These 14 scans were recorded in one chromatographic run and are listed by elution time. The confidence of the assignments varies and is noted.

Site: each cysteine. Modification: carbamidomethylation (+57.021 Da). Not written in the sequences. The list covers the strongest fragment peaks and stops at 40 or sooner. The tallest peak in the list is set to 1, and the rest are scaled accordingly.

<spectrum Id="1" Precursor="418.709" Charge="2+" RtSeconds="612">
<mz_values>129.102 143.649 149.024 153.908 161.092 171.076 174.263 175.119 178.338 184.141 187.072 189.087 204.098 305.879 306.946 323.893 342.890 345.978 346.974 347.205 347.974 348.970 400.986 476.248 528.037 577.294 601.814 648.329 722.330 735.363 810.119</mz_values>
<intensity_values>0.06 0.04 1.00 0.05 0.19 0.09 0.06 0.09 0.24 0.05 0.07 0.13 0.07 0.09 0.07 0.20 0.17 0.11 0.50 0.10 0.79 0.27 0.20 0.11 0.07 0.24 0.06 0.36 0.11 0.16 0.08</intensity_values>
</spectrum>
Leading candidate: TSATEATR (confidence 99%)
Elemental formula: C32H57N11O15
Bonds covered: 6 of 7
Precursor neutral mass: 835.403 Da
Order not shown by the fragments: A6-T7
Fragment assignments: y1 +R 175.119; y3 +AT 347.205; y4 +E 476.248; y5 +T 577.294; y6 +A 648.329; y7 +S 735.363; b2 +TS 189.087; b2-H2O 171.076; a2 161.092

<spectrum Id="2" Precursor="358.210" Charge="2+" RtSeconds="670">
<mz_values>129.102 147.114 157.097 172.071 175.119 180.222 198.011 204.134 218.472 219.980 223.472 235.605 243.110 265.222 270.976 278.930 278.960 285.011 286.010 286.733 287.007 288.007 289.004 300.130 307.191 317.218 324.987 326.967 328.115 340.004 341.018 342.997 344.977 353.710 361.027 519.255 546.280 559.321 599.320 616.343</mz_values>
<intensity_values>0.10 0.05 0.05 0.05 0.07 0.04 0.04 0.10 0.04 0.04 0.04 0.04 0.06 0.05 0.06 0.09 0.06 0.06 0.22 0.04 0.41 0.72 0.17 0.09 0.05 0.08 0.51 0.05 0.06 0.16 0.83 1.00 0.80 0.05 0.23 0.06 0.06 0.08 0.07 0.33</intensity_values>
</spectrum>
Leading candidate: VGNQLGK (confidence 90%)
Elemental formula: C30H54N10O10
Bonds covered: 5 of 6
Precursor neutral mass: 714.405 Da
Order not shown by the fragments: N3-Q4
Fragment assignments: y1 +K 147.114; y2 +G 204.134; y3 +L 317.218; y5 +NQ 559.321; y6 +G 616.343; b2 +VG 157.097; y6-NH3 599.320; a2 129.102

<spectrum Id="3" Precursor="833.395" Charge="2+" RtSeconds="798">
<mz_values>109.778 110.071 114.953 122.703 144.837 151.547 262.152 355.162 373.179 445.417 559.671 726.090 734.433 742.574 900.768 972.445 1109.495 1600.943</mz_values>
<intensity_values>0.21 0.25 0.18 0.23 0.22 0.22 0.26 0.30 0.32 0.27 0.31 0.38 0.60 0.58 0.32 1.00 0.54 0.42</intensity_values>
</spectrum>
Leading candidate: DGVTIAHPNAENNGEK (confidence 60%)
Precursor neutral mass: 1664.775 Da
Fragment assignments: y9 972.445; y10 +H 1109.495; b4-H2O 355.162; imm H 110.071

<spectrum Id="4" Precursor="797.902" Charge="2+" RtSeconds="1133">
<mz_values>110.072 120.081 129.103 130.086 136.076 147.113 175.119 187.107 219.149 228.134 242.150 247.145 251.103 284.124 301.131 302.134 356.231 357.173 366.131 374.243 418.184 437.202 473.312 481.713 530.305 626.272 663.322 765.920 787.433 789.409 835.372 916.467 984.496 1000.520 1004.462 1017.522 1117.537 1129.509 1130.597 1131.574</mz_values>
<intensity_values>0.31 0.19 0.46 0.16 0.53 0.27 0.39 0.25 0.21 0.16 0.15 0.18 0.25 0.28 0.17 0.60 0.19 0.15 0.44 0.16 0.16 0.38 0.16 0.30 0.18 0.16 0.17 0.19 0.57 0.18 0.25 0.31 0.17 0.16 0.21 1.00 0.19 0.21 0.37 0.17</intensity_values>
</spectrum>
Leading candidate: VSDYLTEGQEVQVK (confidence 99%)
Elemental formula: C69H111N17O26
Bonds covered: 9 of 13
Precursor neutral mass: 1593.789 Da
Order not shown by the fragments: V1-S2, G8-E10, Q12-V13
Fragment assignments: y1 +K 147.113; y3 +QV 374.243; y4 +V 473.312; y7 +GQE 787.433; y8 +E 916.467; y9 +T 1017.522; y10 +L 1130.597; b2 +VS 187.107; b3 +D 302.134; y1-H2O 129.103; y1-NH3 130.086; y3-H2O 356.231; b3-H2O 284.124; VQ internal 228.134; SDY internal 366.131; imm Y 136.076

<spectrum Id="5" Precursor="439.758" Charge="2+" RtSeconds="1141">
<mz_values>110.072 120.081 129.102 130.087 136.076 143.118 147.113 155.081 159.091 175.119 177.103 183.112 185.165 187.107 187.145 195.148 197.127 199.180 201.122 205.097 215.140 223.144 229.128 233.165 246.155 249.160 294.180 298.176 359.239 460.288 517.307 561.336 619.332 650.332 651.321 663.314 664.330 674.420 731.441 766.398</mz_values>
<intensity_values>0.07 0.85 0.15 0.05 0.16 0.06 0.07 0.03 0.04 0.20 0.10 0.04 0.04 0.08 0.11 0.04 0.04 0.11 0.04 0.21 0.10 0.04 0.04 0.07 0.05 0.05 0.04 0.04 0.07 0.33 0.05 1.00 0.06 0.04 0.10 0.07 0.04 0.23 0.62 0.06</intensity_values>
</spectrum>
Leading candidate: FGITTIAR (confidence 99%)
Elemental formula: C40H67N11O11
Bonds covered: 7 of 7
Precursor neutral mass: 877.501 Da
Order not shown by the fragments: none
Fragment assignments: y1 +R 175.119; y2 +A 246.155; y3 +I 359.239; y4 +T 460.288; y5 +T 561.336; y6 +I 674.420; y7 +G 731.441; b2 +FG 205.097; y2-NH3 229.128; a2 177.103; IT-CO internal 187.145; IT-H2O internal 197.127; IT internal 215.140; imm F 120.081

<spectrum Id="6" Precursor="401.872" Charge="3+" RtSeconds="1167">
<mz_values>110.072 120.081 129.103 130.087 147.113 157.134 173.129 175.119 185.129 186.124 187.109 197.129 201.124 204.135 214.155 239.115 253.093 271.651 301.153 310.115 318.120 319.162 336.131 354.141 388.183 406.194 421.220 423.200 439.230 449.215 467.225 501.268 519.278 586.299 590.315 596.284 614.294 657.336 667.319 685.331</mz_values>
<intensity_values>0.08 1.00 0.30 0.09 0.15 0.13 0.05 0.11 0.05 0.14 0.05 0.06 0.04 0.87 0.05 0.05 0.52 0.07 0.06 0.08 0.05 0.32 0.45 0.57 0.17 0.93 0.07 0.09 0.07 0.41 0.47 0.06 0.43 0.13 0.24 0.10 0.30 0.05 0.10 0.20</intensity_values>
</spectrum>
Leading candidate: DHTLFALSDGK (confidence 99%)
Elemental formula: C53H82N14O18
Bonds covered: 9 of 10
Precursor neutral mass: 1202.594 Da
Order not shown by the fragments: D1-H2
Fragment assignments: y1 +K 147.113; y2 +G 204.135; y3 +D 319.162; y4 +S 406.194; y5 +L 519.278; y6 +A 590.315; b2 +DH 253.093; b3 +T 354.141; b4 +L 467.225; b5 +F 614.294; b6 +A 685.331; y1-H2O 129.103; y1-NH3 130.087; y2-H2O 186.124; y2-NH3 187.109; y3-H2O 301.153; y4-H2O 388.183; y5-H2O 501.268; b3-H2O 336.131; b4-H2O 449.215; b5-H2O 596.284; b6-H2O 667.319; a4 439.230; a5 586.299; a6 657.336; AL-CO internal 157.134; LS-CO internal 173.129; AL internal 185.129; LS internal 201.124; HT internal 239.115; imm H 110.072; imm F 120.081

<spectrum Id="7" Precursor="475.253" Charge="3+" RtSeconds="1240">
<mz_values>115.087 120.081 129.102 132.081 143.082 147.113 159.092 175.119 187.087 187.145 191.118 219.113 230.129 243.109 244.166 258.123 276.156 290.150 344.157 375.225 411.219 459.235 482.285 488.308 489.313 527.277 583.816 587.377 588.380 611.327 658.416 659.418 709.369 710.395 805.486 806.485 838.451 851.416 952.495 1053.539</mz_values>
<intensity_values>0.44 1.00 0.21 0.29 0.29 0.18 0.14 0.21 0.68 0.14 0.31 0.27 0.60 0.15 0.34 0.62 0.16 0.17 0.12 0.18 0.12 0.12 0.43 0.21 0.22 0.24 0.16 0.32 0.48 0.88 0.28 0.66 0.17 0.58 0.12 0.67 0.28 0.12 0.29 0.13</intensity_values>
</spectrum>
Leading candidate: AWLTNQVEGHLR (confidence 99%)
Elemental formula: C63H98N20O18
Bonds covered: 8 of 11
Precursor neutral mass: 1422.737 Da
Order not shown by the fragments: A1-W2, G9-L11
Fragment assignments: y1 +R 175.119; y4 +GHL 482.285; y5 +E 611.327; y6 +V 710.395; y7 +Q 838.451; y8 +N 952.495; y9 +T 1053.539; y9++ 527.277; y10++ +L 583.816; b2 +AW 258.123; y7-NH3++ 411.219; a2 230.129; TNQ internal 344.157; imm W 159.092
Probable co-eluting peptide: AAFAVLVEK, charge 2, m/z 474.28; its peaks: b2 143.082; y1 147.113; y2 276.156; b3 290.150; y3 375.225; y4 488.308; y5 587.377; y6 658.416; y7 805.486

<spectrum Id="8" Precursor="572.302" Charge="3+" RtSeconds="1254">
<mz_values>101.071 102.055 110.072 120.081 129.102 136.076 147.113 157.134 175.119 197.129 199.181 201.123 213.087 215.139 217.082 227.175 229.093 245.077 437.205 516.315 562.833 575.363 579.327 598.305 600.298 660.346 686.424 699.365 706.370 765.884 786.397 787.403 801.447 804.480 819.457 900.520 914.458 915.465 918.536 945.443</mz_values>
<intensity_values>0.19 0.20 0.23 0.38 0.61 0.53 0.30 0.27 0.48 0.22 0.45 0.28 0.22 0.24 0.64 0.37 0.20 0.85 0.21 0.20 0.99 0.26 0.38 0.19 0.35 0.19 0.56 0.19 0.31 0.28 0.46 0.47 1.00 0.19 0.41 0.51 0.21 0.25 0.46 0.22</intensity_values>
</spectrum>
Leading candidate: LAPDYAYDKVFVASR (confidence 60%)
Precursor neutral mass: 1713.884 Da
Fragment assignments: y1 +R 175.119; y5 579.327; y13++ 765.884; a2 157.134; imm F 120.081; imm Y 136.076

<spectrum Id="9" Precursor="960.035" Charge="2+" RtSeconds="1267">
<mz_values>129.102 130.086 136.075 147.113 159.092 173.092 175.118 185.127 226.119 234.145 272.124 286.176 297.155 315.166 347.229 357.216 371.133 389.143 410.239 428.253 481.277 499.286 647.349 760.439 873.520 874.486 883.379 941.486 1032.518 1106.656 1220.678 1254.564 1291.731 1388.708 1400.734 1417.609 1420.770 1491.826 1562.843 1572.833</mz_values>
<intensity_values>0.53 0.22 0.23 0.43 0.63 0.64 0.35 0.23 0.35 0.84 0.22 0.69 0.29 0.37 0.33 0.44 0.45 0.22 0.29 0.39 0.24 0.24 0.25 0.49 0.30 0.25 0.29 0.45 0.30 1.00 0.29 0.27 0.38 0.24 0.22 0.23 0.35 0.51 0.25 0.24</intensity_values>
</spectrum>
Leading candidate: TAIAAAEANPHLEVALISK (confidence 99%)
Elemental formula: C85H143N23O27
Bonds covered: 12 of 18
Precursor neutral mass: 1918.055 Da
Order not shown by the fragments: T1-A2, P10-V14, A15-L16
Fragment assignments: y1 +K 147.113; y2 +S 234.145; y3 +I 347.229; y10 1106.656; y11 +N 1220.678; y12 +A 1291.731; y13 +E 1420.770; y14 +A 1491.826; y15 +A 1562.843; b2 +TA 173.092; b3 +I 286.176; b4 +A 357.216; b5 +A 428.253; b6 +A 499.286; b14 1388.708; b16 +AL 1572.833; y1-H2O 129.102; y1-NH3 130.086; b5-H2O 410.239; b6-H2O 481.277; AI internal 185.127; AAE internal 272.124; PHLEVA internal 647.349

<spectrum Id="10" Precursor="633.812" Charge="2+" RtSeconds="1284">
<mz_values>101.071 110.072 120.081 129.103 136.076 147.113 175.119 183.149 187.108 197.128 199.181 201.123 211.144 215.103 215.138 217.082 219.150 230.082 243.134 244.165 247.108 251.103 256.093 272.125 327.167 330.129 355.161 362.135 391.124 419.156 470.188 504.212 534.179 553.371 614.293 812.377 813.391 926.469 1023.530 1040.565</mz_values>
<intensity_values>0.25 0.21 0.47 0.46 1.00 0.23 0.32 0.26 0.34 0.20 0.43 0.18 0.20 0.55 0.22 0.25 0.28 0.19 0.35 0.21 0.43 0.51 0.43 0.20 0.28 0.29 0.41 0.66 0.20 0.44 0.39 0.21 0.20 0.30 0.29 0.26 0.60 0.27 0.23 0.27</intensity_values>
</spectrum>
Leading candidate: GDAPLSMSFVSR (confidence 90%)
Elemental formula: C54H87N15O18S
Bonds covered: 4 of 11
Precursor neutral mass: 1265.609 Da
Order not shown by the fragments: G1-A3, S6-S11
Fragment assignments: y1 +R 175.119; y7 813.391; y8 +L 926.469; y9 +P 1023.530; imm F 120.081

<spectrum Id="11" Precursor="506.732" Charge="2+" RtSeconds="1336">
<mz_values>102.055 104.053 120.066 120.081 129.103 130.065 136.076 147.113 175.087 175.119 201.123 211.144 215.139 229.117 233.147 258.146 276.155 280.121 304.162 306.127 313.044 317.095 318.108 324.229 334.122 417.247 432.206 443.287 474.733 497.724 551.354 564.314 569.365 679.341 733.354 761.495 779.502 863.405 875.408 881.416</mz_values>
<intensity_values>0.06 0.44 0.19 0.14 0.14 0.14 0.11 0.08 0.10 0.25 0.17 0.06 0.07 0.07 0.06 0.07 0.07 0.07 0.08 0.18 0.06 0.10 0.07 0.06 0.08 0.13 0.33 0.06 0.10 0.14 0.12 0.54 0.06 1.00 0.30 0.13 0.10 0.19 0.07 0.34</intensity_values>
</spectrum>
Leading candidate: M(ox)WDFLER (confidence 75%) or MW(ox)DFLER (confidence 25%)
The doubt is over which residue is modified.
Precursor neutral mass: 1011.449 Da
Fragment assignments for the leading candidate: y1 +R 175.119; y2 +E 304.162; y3 +L 417.247; y4 +F 564.314; y5 +D 679.341; b2 +M(ox)W 334.122; a2 306.127; precursor-CH4SO++ 474.733; precursor-H2O++ 497.724; imm E 102.055; imm M 104.053; imm F 120.081

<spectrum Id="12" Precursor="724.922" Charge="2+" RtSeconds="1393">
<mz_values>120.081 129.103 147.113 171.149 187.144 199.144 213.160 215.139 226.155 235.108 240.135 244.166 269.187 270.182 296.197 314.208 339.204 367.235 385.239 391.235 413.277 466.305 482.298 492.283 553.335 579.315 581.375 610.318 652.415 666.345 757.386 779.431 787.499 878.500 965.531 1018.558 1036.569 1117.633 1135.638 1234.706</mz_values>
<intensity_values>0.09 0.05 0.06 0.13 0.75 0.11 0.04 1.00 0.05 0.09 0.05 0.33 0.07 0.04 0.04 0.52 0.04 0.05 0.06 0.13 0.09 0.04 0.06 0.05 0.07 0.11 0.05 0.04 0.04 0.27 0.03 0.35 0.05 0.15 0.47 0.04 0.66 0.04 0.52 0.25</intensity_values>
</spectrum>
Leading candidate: TLVVASVLSSTFPK (confidence 99%)
Elemental formula: C67H113N15O20
Bonds covered: 12 of 13
Precursor neutral mass: 1447.829 Da
Order not shown by the fragments: T1-L2
Fragment assignments: y1 +K 147.113; y2 +P 244.166; y3 +F 391.235; y4 +T 492.283; y5 +S 579.315; y6 +S 666.345; y7 +L 779.431; y8 +V 878.500; y9 +S 965.531; y10 +A 1036.569; y11 +V 1135.638; y12 +V 1234.706; b2 +TL 215.139; b3 +V 314.208; b4 +V 413.277; y1-H2O 129.103; y2-H2O 226.155; y10-H2O 1018.558; y11-H2O 1117.633; b3-H2O 296.197; b5-H2O 466.305; b6-H2O 553.335; a2 187.144; VV-CO internal 171.149; VV internal 199.144; LV internal 213.160; VVA internal 270.182; imm F 120.081

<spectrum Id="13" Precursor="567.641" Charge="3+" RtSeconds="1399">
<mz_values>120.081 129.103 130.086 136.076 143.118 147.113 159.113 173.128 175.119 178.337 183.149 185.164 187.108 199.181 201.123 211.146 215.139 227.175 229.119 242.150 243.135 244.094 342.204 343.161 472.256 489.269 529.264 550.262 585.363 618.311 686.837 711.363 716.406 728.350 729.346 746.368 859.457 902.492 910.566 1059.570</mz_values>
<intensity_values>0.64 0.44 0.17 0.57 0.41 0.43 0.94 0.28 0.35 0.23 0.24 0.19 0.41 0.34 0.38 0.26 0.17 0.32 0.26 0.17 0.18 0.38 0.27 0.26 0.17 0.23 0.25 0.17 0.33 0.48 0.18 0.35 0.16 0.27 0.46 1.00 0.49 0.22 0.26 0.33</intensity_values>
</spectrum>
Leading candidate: SVENVLSLIQENEVK (confidence 99%)
Elemental formula: C73H125N19O27
Bonds covered: 8 of 14
Precursor neutral mass: 1699.901 Da
Order not shown by the fragments: S1-V2, E3-V5, S7-L8, N12-V14
Fragment assignments: y1 +K 147.113; y4 +NEV 489.269; y5 +E 618.311; y6 +Q 746.368; y7 +I 859.457; y9 +SL 1059.570; b2 +SV 187.108; b5 +ENV 529.264; y1-H2O 129.103; y1-NH3 130.086; y6-NH3 729.346; b7-H2O 711.363; a2 159.113; LS-CO internal 173.128; LI-CO internal 199.181; LS internal 201.123; LI internal 227.175; VE internal 229.119; IQ internal 242.150; EN internal 244.094; VEN internal 343.161

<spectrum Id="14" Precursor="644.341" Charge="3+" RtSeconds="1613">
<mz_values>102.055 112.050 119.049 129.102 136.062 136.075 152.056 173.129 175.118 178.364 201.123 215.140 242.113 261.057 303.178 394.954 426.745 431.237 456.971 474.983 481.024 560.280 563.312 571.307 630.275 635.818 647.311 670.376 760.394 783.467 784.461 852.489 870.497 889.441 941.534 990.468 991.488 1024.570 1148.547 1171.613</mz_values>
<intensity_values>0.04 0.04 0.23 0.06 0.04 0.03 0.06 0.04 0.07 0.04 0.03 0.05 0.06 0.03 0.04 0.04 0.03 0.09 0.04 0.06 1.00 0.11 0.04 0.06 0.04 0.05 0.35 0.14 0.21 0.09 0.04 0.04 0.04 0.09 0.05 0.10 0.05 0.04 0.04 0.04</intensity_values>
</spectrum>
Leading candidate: KVDVEVISATELSEQQR (confidence 99%)
Elemental formula: C81H139N23O31
Bonds covered: 12 of 16
Precursor neutral mass: 1930.001 Da
Order not shown by the fragments: K1-E5
Fragment assignments: y1 +R 175.118; y2 +Q 303.178; y3 +Q 431.237; y4 +E 560.280; y5 +S 647.311; y6 +L 760.394; y7 +E 889.441; y8 +T 990.468; y10 +SA 1148.547; b5 571.307; b6 +V 670.376; b7 +I 783.467; b8 +S 870.497; b9 +A 941.534; b11 +TE 1171.613; y5-NH3 630.275; b8-H2O 852.489; b8-H2O++ 426.745; b10-H2O 1024.570; IS-CO internal 173.129; IS internal 201.123; imm E 102.055

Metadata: The sample comes from Vibrio cholerae O1 biovar El Tor str. N16961. Sample details: strain: N16961; material: membrane fraction; fraction: gel band 10. Protein digestion was performed with trypsin. The mass spectrometer used for acquisition was Orbitrap Fusion Lumos.